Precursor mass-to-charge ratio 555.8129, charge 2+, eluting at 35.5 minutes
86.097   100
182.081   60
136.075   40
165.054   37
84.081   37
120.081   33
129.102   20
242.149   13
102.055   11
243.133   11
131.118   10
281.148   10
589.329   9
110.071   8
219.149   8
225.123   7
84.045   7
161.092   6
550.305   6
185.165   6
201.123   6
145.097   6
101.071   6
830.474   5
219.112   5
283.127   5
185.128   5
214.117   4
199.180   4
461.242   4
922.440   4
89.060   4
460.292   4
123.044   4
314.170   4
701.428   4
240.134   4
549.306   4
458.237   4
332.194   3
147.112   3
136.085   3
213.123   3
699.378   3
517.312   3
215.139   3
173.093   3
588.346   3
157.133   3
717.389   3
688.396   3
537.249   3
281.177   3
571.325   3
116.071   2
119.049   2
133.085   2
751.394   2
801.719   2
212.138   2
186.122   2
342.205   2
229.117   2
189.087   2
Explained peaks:
m/z 84.05: immonium E-18
m/z 84.08: immonium K-17
m/z 86.10: immonium L/I
m/z 101.07: immonium Q
m/z 102.06: immonium E
m/z 120.08: immonium F
m/z 136.08: immonium Y
m/z 157.13: int AL-28
m/z 182.08: y1
m/z 185.13: int AL
m/z 201.12: int EV-28
m/z 215.14: int LE-28
m/z 219.11: int FA
m/z 225.12: b2-17
m/z 229.12: int EV
m/z 242.15: b2
m/z 243.13: int LE
m/z 281.15: y2
m/z 314.17: int ALE
m/z 332.19: int FAL
m/z 460.29: int KFAL
m/z 517.31: b4
m/z 571.33: b5-17
m/z 588.35: b5
m/z 701.43: b6
m/z 830.47: b7
Putative peptide: LQKFALEVY
Est. probability: 0.99
PTMs: none
Elemental formula: C54H83N11O14
Calculated mass: 1109.6121 Da
Error: -0.8 ppm
Intensity explained: 66%
Backbone bonds with an ion: 6 of 8
From protein: DnaJ homolog subfamily C member 16 (DNAJC16, Q9Y2G8)
Protein positions: 638-646

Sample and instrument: The sample was prepared from Homo sapiens. Immunopeptidomes of renal cell carcinoma tumours from 13 patients were profiled to find tumour-specific HLA class I ligands and neoantigens. Patient exome sequencing gave personalised protein databases. Peptides were identified by database search and de novo sequencing, and each tumour's peptides were fractionated and run as a fraction series. Recorded for this sample: material: kidney tumour tissue; clinical group: renal cell carcinoma; extract: HLA class I immunopeptides (W6/32 immunoprecipitation); fraction: 5. Sample preparation did not include digestion with a protease. Analysis was carried out on Q Exactive HF.